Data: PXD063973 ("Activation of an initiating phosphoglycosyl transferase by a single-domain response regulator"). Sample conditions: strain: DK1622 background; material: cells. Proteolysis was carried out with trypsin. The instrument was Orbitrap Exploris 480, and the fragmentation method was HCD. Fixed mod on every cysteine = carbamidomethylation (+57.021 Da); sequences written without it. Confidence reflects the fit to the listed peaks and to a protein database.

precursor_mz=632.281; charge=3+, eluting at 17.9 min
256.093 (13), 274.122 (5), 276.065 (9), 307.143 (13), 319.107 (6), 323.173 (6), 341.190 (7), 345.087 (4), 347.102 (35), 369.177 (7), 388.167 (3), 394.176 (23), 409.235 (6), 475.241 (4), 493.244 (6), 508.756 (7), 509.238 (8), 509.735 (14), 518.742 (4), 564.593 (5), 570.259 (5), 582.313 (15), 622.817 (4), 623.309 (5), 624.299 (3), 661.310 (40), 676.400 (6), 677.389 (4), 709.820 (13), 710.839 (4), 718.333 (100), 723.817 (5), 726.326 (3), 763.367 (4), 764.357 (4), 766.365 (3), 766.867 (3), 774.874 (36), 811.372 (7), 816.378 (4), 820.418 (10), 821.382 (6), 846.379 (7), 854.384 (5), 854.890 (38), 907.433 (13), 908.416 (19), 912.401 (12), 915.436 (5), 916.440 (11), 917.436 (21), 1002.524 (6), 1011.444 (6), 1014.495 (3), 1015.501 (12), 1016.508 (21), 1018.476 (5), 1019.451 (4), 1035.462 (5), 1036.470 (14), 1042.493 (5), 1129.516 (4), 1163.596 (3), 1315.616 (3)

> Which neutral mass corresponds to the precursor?
1893.821 Da, which is the difference m/z − 1.00728 multiplied by 3.

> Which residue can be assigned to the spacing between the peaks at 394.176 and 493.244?
It works out to 99.068, which fits valine (V) (residue mass 99.068).

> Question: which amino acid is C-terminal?
K, lysine.

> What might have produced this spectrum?
ADCINGPRPCNFVSCK
Probability correct: 0.99
Other candidates: none found

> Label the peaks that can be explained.
274.122: internal CI
276.065: internal DC
307.143: y2
319.107: a3
347.102: b3
388.167: internal CIN
394.176: y3
493.244: y4
570.259: y14+++
661.310: y11++
709.820: y12-NH3++
718.333: y12++
766.365: y13-NH3++
766.867: y13-NH3++ M+1
774.874: y13++
846.379: y14-NH3++
854.890: y14++
912.401: y15++
1011.444: y8